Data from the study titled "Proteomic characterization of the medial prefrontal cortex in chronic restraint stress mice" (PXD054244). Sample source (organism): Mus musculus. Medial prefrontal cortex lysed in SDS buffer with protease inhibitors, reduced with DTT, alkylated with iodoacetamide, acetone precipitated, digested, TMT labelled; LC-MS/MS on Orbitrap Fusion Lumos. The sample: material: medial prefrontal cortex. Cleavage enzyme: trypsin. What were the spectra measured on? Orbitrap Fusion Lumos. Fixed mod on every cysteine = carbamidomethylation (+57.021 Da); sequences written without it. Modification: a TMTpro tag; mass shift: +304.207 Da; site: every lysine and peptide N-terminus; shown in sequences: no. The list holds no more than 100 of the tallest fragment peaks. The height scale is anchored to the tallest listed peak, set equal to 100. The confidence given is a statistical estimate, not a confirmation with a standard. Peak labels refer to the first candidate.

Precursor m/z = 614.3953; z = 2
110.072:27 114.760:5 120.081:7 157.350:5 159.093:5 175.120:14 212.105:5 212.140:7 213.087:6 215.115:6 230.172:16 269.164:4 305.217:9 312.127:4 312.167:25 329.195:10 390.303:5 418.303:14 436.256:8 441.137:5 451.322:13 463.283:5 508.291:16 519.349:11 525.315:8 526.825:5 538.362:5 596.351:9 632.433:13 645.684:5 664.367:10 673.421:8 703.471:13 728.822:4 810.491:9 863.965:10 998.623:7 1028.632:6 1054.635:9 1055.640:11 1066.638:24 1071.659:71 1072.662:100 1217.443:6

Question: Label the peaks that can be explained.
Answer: 175.120 (y(1)) | 305.217 (cleaved tag) | 312.167 (y(3)-NH3) | 329.195 (y(3)) | 390.303 (a(1)) | 418.303 (b(1)) | 508.291 (y(5)-NH3) | 519.349 (b(2)) | 525.315 (y(5)) | 596.351 (y(6)) | 632.433 (b(3)) | 703.471 (b(4)) | 810.491 (y(8))

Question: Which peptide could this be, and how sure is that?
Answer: LTLAPVGPR
How sure: secure, 99%
Could also be: -